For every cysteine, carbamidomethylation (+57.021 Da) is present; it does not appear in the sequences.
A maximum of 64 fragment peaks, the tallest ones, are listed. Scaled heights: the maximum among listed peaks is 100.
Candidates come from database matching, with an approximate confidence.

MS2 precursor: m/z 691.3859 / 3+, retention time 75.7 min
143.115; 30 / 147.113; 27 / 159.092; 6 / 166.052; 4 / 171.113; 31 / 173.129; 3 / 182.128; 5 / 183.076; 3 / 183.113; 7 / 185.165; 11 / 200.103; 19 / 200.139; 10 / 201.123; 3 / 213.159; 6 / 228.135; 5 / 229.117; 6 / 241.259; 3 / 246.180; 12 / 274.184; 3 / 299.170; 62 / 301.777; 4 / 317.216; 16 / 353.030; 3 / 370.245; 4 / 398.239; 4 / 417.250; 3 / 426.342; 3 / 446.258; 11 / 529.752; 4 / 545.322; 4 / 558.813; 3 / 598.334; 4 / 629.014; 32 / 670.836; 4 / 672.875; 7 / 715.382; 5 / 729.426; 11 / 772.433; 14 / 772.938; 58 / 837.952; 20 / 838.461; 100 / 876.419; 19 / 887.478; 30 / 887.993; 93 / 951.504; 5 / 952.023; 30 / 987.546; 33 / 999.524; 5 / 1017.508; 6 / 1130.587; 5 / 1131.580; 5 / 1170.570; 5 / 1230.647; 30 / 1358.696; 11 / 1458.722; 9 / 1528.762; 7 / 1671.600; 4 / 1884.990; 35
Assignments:
ion	m/z
y1 +K	147.113
y2 +V	246.180
y3 +A	317.216
y4 +E	446.258
y5 +V	545.322
y11	1230.647
y14++ +SLL	772.433
y15++ +M	837.952
y16++ +V	887.478
y17++ +Q	951.504
b2 +VA	171.113
b3 +Q	299.170
b4 +V	398.239
y17-NH3	1884.990
a2	143.115
a4	370.245
Call: VAQVMSLLDRETALVEAVK (prob. 99%)
Mods: none
Elemental formula: C90H158N24O29S
From protein: Nucleoporin NUP82 (SMACR_05282, A0A8S8ZLS3)
Organism: Sordaria macrospora
Precursor neutral mass: 2071.136 Da

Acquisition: Taxon: Sordaria macrospora. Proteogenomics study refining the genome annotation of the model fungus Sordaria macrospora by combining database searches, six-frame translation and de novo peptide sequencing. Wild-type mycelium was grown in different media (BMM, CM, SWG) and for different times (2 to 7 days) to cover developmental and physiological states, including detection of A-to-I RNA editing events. Recorded for this sample: strain: R19027 (wild type); genotype: wild type; genome: PRJNA391581; material: mycelium; time: 7 days; medium: BMM liquid medium; method: trypsin digestion, pH 8. Proteolysis was carried out with trypsin.